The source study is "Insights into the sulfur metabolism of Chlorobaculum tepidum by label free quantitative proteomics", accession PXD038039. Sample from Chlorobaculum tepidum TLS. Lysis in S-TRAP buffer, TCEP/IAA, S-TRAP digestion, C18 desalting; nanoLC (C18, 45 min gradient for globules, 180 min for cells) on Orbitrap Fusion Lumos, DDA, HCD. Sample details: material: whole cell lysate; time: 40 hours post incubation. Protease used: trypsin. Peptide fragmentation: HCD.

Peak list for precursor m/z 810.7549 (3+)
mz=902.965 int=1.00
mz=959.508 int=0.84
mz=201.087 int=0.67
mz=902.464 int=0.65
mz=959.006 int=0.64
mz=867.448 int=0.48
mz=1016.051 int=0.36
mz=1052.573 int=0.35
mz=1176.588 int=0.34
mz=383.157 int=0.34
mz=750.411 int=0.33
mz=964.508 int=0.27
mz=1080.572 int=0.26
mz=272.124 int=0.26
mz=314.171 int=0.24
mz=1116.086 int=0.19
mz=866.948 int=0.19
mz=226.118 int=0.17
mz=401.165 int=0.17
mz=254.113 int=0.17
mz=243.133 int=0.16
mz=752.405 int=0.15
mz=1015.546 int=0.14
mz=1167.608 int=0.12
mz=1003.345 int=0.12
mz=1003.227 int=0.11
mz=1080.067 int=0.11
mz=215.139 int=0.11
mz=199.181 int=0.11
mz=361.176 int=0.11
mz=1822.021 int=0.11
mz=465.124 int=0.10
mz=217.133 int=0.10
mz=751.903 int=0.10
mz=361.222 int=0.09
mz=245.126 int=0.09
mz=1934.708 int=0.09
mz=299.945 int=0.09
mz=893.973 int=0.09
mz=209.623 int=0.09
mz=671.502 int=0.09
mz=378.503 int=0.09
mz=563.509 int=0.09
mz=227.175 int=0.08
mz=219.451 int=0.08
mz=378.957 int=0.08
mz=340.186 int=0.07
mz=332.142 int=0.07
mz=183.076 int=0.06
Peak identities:
902.965 → y16++ isotope
959.508 → y17++ isotope
201.087 → b2+
902.464 → y16++
959.006 → y17++
1176.588 → y10+
383.157 → b4-H2O+
750.411 → y6+
964.508 → y8+
1080.572 → y19++ isotope
272.124 → b3+
314.171 → int(AEL)
866.948 → y15++
401.165 → b4+
254.113 → b3-H2O+
243.133 → int(EL)
752.405 → y13++ isotope
1015.546 → y18++
1080.067 → y19++
215.139 → int(EL-CO)
199.181 → int(LI-CO)
751.903 → y13++
361.222 → y3+
245.126 → y2-NH3+
227.175 → int(LI)
183.076 → b2-H2O+
Top candidate: EAAELIATEIGRPDVDLFEVSR [99%]
Modified residues: none
Chemical formula: C106H172N28O37
Explained intensity: 70%
Cleavages seen: 11 of 21
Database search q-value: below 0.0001
Species: Chlorobaculum tepidum
Measured neutral mass: 2429.243 Da